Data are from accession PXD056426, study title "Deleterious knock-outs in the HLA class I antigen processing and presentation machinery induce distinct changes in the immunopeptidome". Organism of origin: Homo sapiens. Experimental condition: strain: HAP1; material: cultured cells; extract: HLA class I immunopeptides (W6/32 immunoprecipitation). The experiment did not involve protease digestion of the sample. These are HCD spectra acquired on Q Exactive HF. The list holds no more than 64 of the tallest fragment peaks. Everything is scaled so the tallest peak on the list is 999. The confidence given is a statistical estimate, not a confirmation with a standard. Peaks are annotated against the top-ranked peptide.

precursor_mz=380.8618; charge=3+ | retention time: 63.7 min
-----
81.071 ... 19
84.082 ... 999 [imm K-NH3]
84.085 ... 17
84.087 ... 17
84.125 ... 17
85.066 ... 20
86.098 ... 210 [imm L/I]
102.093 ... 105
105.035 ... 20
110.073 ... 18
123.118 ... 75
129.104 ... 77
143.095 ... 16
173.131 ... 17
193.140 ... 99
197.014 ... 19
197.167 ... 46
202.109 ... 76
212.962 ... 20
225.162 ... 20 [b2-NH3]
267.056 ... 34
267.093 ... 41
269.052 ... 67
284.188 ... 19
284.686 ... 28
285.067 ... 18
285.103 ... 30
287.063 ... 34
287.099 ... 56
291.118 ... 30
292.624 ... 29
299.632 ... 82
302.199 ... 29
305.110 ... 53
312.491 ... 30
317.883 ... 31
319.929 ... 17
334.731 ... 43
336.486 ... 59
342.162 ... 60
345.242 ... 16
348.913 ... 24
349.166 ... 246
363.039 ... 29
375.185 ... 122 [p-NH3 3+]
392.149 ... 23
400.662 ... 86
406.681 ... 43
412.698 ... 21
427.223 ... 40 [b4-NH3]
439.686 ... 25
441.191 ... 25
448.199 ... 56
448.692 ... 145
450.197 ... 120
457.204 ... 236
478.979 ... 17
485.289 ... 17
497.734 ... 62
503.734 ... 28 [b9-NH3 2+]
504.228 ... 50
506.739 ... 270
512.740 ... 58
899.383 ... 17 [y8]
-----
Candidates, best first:
- KLSDMYPSTV: 0.60
- something else: 0.40